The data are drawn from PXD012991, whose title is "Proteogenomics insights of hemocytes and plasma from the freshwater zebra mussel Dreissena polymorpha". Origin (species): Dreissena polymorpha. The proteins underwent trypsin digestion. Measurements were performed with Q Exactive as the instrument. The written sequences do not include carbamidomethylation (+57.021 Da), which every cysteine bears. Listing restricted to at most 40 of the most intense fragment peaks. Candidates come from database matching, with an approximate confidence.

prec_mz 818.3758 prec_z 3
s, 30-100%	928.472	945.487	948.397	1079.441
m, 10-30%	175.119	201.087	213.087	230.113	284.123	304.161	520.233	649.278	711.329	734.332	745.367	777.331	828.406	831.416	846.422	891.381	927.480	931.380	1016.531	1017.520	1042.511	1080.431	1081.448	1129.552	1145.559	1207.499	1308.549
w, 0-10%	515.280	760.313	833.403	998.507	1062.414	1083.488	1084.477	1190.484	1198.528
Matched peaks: y1+ 175.12, y2+ 304.16, y4+ 520.23, y5+ 649.28, y6+ 777.33, y7+ 891.38, y8+ 948.40, y9+ 1079.44, y10+ 1207.50, y11+ 1308.55, b5+ 515.28, b7+ 745.37, b8+ 846.42, b9+ 945.49, b10+ 1016.53, b11+ 1145.56, y6-NH3+ 760.31, y8-NH3+ 931.38, y9-NH3+ 1062.41, y10-NH3+ 1190.48, b8-H2O+ 828.41, b9-H2O+ 927.48, b9-NH3+ 928.47, b10-H2O+ 998.51, internal-AE 201.09, internal-TQ 230.11
Sequences that fit:
  KSVAETETVAETQMGNQESEER - very strong
Matched intensity: 77%
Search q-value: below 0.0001
Protein's organism: Dreissena polymorpha
Order not fixed by the main ion series: K1-E5, T6-E7, S19-E20